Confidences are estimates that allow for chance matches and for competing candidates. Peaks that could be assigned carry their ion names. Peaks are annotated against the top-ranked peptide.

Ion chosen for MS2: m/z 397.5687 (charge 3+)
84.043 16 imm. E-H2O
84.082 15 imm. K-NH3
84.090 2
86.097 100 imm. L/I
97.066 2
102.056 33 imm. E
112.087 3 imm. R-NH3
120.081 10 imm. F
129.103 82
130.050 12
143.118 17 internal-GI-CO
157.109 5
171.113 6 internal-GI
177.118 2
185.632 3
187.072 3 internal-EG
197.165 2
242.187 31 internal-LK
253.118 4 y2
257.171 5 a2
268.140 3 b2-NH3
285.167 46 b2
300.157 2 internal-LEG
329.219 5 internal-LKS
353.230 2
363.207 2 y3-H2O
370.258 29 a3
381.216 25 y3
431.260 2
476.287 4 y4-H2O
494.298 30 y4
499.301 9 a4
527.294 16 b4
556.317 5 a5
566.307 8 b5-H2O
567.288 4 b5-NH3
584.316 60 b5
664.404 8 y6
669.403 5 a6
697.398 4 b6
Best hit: RQLEGILKSF - confident
Modifications: none
Formula: C54H91N15O15
Theoretical neutral mass: 1189.6819 Da
Precursor error: +2.0 ppm
Share of listed intensity explained: 82%
Cleavages seen: 6 of 9
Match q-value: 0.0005
From protein: Dystonin (DST, Q03001)
Location: 4818-4827
Measured neutral mass: 1189.684 Da

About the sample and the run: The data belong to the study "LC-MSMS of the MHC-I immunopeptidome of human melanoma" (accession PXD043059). Sampled organism(s): Homo sapiens. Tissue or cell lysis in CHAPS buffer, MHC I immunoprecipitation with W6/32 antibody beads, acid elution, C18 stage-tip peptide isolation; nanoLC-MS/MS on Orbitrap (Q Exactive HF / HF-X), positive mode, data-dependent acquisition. Sample conditions: extract: MHC class I immunoprecipitated peptides. Digestion protocol: none (no protease).